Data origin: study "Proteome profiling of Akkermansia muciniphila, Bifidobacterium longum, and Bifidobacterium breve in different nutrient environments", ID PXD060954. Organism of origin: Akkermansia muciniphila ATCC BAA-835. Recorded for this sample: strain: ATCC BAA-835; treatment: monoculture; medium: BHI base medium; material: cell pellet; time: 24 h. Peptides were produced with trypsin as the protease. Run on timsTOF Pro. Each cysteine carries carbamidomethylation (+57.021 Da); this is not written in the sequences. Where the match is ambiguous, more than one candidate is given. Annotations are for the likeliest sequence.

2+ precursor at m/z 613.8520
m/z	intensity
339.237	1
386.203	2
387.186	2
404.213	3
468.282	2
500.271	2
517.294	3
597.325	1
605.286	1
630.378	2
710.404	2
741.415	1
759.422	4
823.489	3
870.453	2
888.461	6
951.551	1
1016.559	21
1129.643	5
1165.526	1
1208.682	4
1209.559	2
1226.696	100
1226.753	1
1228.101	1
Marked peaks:
mz,ion
404.213,y3 +QEK
517.294,y4 +I
630.378,y5 +L
759.422,y6 +E
888.461,y7 +E
1016.559,y8 +K
1129.643,y9 +I
339.237,b3 +PIK
468.282,b4 +E
597.325,b5 +E
710.404,b6 +L
823.489,b7 +I
951.551,b8 +Q
386.203,y3-H2O
387.186,y3-NH3
500.271,y4-NH3
741.415,y6-H2O
870.453,y7-H2O
1226.696,prec
Best match: PIKEELIQEK (prob. 99%)
Mods: none; Monoisotopic mass: 1225.6918 Da; Share of listed intensity explained: 94%; From protein: Multifunctional fusion protein (msrB, B2UQK3); Residues: 290-299; Species: Akkermansia muciniphila; Neutral mass: 1225.689 Da; Order not shown by the fragments: E9-K10